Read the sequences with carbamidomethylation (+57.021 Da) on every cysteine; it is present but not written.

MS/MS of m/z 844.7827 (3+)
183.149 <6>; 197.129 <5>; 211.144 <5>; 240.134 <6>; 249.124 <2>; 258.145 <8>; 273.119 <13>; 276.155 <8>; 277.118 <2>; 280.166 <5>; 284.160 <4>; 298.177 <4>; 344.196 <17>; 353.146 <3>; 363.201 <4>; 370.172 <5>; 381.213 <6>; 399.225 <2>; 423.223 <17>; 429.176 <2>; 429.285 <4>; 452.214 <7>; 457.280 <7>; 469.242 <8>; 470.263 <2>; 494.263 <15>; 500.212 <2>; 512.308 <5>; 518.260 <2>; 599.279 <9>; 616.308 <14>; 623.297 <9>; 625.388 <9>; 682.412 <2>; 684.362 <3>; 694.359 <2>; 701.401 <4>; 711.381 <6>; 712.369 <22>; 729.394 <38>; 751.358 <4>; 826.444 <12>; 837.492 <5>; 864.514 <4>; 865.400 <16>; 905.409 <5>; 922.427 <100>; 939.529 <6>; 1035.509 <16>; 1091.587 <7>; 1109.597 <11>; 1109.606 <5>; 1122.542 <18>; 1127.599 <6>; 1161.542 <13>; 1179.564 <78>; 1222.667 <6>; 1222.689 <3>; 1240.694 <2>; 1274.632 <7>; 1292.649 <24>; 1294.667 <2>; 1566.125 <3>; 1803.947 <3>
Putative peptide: TGNPVFLPISTLLGSIGNQEAFEK
Est. probability: 0.99
Precursor mass error: -0.3 ppm; Explained intensity: 87%; Measured neutral mass: 2531.326 Da; Order taken from the database: T1-N3, S10-T11, E23-K24
Annotated peaks: 183.149 internal-LP-28, 197.129 internal-PV, 211.144 internal-LP, 249.124 internal-FE-28, 258.145 y2-18, 273.119 b3, 276.155 y2, 277.118 internal-FE, 280.166 internal-PIS-18, 298.177 internal-PIS, 344.196 internal-PVF, 353.146 b4-17, 370.172 b4, 399.225 internal-PIST, 423.223 y3, 452.214 b5-17, 457.280 internal-PVFL, 469.242 b5, 494.263 y4, 512.308 internal-PISTL, 518.260 y9^2, 599.279 b6-17, 616.308 b6, 623.297 y5, 625.388 internal-PISTLL, 694.359 y13-18^2, 701.401 a7, 711.381 b7-18, 712.369 b7-17, 729.394 b7, 751.358 y6, 826.444 b8, 865.400 y7, 922.427 y8, 939.529 b9, 1035.509 y9, 1109.597 b11-18, 1122.542 y10, 1127.599 b11, 1179.564 y11, 1222.689 b12-18, 1240.694 b12, 1274.632 y12-18, 1292.649 y12, 1803.947 y17

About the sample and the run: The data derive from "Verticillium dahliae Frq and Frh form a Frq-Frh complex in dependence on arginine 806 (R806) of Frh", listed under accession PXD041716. This one is from Verticillium dahliae JR2. Recorded for this sample: strain: JR2; material: mycelium; medium: simulated xylem medium; time: 2 days; extract: GFP pull-down eluate. Digestion protease: trypsin. For these measurements the instrument was Q Exactive HF. Fragment peaks have been charge-reduced to 1+ wherever their charge could be determined.